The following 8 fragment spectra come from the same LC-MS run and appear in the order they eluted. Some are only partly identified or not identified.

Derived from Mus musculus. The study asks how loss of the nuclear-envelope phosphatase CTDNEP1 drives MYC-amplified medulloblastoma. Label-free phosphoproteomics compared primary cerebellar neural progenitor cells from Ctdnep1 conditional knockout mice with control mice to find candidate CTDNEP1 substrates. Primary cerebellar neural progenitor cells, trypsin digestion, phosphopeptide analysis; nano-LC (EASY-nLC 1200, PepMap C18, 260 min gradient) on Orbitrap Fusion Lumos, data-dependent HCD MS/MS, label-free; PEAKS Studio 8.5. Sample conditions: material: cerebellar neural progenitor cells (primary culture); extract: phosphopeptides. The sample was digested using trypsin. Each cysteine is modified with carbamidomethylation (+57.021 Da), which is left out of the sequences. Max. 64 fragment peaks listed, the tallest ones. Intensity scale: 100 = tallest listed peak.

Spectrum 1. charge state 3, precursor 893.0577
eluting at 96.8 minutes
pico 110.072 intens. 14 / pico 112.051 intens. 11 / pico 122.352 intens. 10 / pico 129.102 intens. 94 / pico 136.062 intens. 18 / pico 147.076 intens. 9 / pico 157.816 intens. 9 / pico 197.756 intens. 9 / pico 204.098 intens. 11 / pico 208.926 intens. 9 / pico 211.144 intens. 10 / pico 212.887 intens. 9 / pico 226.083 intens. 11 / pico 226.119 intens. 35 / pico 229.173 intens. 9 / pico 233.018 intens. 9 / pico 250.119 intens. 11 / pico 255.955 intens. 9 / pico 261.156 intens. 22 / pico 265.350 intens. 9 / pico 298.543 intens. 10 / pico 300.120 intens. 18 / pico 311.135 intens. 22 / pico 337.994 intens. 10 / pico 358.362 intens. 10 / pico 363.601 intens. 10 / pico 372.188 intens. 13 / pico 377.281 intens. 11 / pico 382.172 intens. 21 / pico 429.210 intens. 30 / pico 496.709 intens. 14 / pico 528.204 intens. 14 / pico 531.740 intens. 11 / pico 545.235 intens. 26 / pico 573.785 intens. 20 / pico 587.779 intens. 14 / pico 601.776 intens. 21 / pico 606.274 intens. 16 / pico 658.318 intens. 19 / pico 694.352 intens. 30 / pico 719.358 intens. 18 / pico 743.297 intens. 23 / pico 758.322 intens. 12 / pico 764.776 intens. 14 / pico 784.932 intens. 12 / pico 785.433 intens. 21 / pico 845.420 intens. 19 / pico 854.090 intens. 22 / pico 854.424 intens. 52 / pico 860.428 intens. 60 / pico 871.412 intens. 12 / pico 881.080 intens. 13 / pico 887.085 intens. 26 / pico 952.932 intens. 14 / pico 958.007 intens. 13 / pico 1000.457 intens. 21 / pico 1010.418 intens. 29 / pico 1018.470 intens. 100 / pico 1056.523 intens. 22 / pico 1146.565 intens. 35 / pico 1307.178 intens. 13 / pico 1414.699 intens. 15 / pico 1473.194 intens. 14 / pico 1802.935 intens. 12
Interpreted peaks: 110.072: imm(H) | 147.076: y1 | 204.098: y2 | 311.135: b3-NH3 | 382.172: b4-NH3 | 429.210: y4 | 545.235: b5-NH3 | 694.352: y7 | 1056.523: y10
Ranking:
  QQAAYY[Phospho]AQTSPQGM[Oxidation]PQHPPAPQGQ	0.35
  QQAAYYAQTS[Phospho]PQGM[Oxidation]PQHPPAPQGQ	0.20
  something unlisted	0.45
The site of the modification is ambiguous.

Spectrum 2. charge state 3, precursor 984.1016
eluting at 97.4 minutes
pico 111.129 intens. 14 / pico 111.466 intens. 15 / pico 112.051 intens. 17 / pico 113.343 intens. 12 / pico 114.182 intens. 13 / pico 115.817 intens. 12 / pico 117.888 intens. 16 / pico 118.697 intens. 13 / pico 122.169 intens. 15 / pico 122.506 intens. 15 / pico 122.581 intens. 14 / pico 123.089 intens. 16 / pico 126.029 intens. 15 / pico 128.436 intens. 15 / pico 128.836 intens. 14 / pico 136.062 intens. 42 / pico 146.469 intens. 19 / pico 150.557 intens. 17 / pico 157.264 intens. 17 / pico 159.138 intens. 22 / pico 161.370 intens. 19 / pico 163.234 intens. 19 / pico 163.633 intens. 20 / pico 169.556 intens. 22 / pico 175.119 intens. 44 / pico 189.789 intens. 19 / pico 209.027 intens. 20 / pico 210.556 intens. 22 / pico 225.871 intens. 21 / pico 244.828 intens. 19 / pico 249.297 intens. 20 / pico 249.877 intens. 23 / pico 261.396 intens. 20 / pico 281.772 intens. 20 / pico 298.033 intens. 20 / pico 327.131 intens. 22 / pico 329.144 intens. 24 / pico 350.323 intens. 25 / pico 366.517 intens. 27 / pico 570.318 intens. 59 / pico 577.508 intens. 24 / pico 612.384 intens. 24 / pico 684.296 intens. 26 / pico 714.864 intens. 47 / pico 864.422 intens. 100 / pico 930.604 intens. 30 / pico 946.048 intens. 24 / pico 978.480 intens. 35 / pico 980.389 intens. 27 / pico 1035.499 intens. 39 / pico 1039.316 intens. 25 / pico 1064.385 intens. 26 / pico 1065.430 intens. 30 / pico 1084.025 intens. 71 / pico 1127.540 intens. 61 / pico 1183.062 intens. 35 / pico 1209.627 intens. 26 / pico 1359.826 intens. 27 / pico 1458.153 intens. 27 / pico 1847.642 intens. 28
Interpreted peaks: 175.119: y1 | 327.131: PDGG internal | 570.318: y10++ | 612.384: y5 | 714.864: y13++ | 864.422: y16++ | 1035.499: y20++ | 1084.025: y21++ | 1127.540: y22++ | 1183.062: y23-NH3++
Ranking:
  QS[Phospho]SGEQSPDGGLPSDSSDGQGERPLNLR	0.45
  QSS[Phospho]GEQSPDGGLPSDSSDGQGERPLNLR	0.45
The site of the modification is ambiguous.

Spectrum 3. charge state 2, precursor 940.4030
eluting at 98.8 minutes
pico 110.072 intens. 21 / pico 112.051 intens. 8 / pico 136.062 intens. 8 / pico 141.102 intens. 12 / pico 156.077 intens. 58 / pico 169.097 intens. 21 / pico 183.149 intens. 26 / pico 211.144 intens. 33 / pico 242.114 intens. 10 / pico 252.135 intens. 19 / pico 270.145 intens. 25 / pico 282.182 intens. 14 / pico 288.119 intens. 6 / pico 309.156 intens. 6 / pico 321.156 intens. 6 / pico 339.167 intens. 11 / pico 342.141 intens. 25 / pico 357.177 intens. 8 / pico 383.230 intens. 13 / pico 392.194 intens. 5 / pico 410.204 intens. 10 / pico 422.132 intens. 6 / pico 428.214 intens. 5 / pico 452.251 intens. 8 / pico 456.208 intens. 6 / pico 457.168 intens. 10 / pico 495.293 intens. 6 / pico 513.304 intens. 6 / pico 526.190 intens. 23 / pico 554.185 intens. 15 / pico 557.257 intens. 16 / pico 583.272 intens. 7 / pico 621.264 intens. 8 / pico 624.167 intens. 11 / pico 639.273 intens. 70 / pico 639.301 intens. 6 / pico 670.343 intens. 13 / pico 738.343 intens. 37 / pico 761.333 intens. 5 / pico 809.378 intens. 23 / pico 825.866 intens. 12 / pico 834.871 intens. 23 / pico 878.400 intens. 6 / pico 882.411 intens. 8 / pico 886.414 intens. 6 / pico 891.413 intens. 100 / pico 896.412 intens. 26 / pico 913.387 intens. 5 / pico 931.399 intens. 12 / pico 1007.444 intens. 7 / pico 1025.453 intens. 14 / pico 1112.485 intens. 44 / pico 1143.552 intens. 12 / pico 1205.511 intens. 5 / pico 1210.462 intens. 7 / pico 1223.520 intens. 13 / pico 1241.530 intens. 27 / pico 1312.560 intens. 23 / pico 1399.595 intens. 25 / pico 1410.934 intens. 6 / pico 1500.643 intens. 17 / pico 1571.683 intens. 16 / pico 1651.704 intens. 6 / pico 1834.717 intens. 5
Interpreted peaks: 110.072: imm(H) | 141.102: PA-CO internal | 156.077: y1 | 169.097: PA internal | 183.149: a2 | 211.144: b2 | 252.135: PAT-H2O internal | 270.145: PAT internal | 282.182: b3 | 288.119: SAE internal | 342.141: y3 | 357.177: PATS internal | 383.230: b4 | 428.214: PATSA internal | 452.251: b5-H2O | 457.168: y4 | 526.190: y5-H3PO4 | 557.257: PATSAE internal | 621.264: y12-H3PO4++ | 624.167: y5 | 639.273: y6-H3PO4 | 670.343: b7 | 738.343: y7-H3PO4 | 809.378: y8-H3PO4 | 834.871: y17-H3PO4++ | 886.414: b9 | 891.413: precursor-H3PO4++ | 896.412: y9-H3PO4 | 931.399: precursor-H2O++ | 1025.453: y10-H3PO4 | 1112.485: y11-H3PO4 | 1143.552: b12 | 1210.462: y11 | 1241.530: y12-H3PO4 | 1312.560: y13-H3PO4 | 1399.595: y14-H3PO4 | 1500.643: y15-H3PO4 | 1571.683: y16-H3PO4
Ranking:
  LPATSAESESAVIS[Phospho]DGEH	0.99
Mass error: +1.6 ppm; Bonds covered: 10 of 17

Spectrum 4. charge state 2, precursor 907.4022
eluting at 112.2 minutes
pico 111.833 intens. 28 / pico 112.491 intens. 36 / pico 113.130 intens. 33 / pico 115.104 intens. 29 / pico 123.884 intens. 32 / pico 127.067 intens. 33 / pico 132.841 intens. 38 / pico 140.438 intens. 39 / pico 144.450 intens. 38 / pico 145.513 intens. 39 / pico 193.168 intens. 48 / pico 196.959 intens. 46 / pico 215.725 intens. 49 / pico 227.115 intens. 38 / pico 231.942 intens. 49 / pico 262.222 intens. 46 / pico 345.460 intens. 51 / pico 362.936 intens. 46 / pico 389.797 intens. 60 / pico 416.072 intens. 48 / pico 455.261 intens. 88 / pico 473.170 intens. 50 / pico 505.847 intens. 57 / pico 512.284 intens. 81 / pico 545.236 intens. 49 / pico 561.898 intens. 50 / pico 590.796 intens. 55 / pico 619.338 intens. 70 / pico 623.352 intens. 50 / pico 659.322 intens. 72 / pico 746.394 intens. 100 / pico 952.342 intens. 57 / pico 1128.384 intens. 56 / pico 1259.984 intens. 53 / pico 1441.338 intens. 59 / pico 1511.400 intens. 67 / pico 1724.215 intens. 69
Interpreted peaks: 455.261: y4 | 512.284: y5 | 619.338: y12++ | 746.394: y7
Ranking:
  T[Phospho]LS[Phospho]DPPSPLPHGPPNK	0.80
  T[Phospho]LSDPPS[Phospho]PLPHGPPNK	0.05
The site of the modification is ambiguous.

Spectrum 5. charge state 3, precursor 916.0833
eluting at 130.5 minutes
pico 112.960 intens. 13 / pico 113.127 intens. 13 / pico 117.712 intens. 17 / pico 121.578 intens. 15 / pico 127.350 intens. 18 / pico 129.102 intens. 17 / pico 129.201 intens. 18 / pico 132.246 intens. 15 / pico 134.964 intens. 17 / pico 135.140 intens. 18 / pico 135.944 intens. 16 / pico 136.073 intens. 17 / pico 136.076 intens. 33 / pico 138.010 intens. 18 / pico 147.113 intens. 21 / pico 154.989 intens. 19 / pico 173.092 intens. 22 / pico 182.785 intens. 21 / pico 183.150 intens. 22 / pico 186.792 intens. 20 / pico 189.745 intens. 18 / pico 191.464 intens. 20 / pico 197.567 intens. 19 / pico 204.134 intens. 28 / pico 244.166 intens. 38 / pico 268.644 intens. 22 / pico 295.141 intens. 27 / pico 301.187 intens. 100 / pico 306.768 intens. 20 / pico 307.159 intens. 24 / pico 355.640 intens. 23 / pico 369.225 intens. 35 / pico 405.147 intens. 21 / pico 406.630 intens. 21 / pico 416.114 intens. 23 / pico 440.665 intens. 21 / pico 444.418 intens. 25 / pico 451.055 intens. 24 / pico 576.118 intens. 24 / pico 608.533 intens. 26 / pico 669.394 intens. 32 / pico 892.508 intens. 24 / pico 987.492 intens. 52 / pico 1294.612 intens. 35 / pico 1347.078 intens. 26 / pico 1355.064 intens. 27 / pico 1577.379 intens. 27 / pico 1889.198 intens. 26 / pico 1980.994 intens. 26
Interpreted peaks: 129.102: y1-H2O | 136.076: imm(Y) | 147.113: y1 | 173.092: b2 | 244.166: y2 | 669.394: y6 | 987.492: y9 | 1294.612: y12
Ranking:
  TASISSS[Phospho]PSEGTPAVGSYGCTPQSLPK	0.20
  TASISSSPSEGT[Phospho]PAVGSYGCTPQSLPK	0.15
  TASIS[Phospho]SSPSEGTPAVGSYGCTPQSLPK	0.10
  TAS[Phospho]ISSSPSEGTPAVGSYGCTPQSLPK	0.05
  something unlisted	0.50
The site of the modification is ambiguous.

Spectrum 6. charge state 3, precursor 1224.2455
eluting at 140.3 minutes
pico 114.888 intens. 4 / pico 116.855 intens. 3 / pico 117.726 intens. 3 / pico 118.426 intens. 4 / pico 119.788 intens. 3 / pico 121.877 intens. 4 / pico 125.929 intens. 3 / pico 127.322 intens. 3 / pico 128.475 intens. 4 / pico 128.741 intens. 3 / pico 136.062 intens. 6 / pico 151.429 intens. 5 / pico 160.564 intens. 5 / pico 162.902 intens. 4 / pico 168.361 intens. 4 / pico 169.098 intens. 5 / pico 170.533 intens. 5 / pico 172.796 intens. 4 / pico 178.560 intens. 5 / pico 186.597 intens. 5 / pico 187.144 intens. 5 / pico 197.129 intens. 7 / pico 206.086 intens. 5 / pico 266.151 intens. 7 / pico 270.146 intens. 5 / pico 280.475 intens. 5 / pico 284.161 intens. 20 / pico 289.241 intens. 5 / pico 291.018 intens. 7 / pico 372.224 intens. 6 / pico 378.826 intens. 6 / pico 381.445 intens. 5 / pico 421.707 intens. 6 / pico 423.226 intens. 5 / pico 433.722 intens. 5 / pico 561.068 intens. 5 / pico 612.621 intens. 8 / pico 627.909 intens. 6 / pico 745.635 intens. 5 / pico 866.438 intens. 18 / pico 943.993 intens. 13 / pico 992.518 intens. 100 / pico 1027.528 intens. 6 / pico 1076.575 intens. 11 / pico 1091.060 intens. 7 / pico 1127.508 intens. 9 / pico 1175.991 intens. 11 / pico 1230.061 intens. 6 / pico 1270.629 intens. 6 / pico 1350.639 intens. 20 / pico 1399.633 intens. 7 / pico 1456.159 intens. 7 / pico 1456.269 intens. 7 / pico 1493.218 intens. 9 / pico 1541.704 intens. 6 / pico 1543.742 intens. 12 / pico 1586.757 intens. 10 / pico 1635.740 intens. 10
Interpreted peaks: 187.144: a2 | 197.129: b2-H2O | 284.161: b3-H2O | 433.722: y7++ | 866.438: y7 | 943.993: y16++ | 992.518: y17++ | 1076.575: y9 | 1091.060: y19-H3PO4++ | 1270.629: y22-H3PO4++ | 1350.639: y23-H3PO4++ | 1399.633: y23++ | 1456.159: y24++ | 1541.704: y26++ | 1586.757: y28-H3PO4++ | 1635.740: y28++
Ranking:
  ITSVSTGNLCTEEQS[Phospho]PPPRPEAYPIPTQTYTR	0.90
Mass error: +3.4 ppm; Bonds covered: 8 of 31

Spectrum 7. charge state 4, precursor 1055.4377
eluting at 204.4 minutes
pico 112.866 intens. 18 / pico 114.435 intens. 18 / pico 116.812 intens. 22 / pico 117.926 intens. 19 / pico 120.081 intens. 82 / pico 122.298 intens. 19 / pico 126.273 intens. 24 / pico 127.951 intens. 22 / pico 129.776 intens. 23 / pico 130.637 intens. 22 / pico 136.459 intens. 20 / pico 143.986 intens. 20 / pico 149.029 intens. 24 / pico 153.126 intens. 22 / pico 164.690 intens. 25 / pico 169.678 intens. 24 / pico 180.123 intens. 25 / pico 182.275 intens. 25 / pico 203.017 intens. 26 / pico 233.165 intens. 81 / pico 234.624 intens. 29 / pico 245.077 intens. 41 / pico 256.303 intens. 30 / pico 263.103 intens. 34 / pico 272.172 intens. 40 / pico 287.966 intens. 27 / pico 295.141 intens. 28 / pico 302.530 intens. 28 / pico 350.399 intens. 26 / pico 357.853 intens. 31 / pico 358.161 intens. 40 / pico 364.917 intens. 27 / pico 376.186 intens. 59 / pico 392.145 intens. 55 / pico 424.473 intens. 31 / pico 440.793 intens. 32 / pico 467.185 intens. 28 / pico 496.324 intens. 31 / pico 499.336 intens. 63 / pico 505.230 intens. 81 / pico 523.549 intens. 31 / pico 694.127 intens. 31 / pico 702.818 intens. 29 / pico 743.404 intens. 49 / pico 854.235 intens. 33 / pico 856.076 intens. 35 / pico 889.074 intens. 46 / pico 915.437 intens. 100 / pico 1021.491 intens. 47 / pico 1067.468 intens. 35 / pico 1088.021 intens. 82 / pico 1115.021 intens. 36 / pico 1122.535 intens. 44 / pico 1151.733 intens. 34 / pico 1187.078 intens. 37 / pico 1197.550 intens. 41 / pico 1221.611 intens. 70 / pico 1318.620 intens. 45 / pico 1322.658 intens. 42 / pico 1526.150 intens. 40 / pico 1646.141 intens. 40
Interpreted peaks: 120.081: imm(F) | 233.165: a2 | 272.172: y2 | 358.161: DEI internal | 376.186: b3 | 392.145: FDE internal | 499.336: y4 | 505.230: b4 | 743.404: y6 | 915.437: y16++ | 1021.491: y8 | 1088.021: y19++ | 1122.535: y20-H3PO4++ | 1221.611: y10 | 1322.658: y11
Ranking:
  IFDEIMGCFCDS[Phospho]PPQS[Phospho]PTFPESGHTSLYDEDKVPR	0.90
Mass error: +1.9 ppm; Bonds covered: 10 of 34

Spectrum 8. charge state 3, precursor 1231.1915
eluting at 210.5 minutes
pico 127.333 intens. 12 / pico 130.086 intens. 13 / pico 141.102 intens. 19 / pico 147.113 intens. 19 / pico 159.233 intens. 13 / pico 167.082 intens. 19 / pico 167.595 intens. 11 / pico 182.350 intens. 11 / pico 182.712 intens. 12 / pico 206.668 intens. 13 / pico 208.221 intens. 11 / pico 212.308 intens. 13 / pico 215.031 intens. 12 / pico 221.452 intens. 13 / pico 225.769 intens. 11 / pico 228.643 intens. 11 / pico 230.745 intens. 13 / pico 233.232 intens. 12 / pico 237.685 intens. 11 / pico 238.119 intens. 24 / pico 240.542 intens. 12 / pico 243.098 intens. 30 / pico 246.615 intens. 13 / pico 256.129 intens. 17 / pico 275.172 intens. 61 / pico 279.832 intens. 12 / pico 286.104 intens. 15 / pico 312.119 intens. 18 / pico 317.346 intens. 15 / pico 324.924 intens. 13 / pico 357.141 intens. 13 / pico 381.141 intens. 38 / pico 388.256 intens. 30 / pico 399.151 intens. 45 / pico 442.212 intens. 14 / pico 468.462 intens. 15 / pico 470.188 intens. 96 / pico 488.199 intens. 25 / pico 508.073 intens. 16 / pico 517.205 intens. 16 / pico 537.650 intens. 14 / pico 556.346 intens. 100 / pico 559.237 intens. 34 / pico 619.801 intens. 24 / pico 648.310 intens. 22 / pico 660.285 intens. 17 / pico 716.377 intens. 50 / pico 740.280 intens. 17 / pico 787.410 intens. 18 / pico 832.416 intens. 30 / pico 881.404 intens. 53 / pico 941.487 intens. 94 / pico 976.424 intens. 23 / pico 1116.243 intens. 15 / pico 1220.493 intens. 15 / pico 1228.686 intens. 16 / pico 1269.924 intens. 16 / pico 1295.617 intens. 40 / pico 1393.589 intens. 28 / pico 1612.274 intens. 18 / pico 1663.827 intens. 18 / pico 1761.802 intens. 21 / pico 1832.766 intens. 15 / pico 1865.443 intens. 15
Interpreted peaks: 130.086: y1-NH3 | 147.113: y1 | 238.119: PSA-H2O internal | 243.098: b2 | 256.129: PSA internal | 275.172: y3 | 312.119: b3-H2O | 388.256: y4 | 399.151: b4-H2O | 442.212: CPAL internal | 470.188: b5-H2O | 488.199: b5 | 556.346: y6 | 559.237: b6 | 619.801: y15-H3PO4++ | 648.310: y16-H3PO4++ | 660.285: b7 | 716.377: y7 | 787.410: y8 | 832.416: y20-H3PO4++ | 881.404: y20++ | 941.487: y10 | 1220.493: b12-H2O | 1295.617: y16-H3PO4 | 1393.589: y16 | 1663.827: y20-H3PO4 | 1761.802: y20 | 1832.766: b20-H3PO4
Ranking:
  [Acetyl]-AESSAATQS[Phospho]PSVSSSSSGAEPSALGGGGGS[Phospho]PGACPALGAK	0.80
  something unlisted	0.20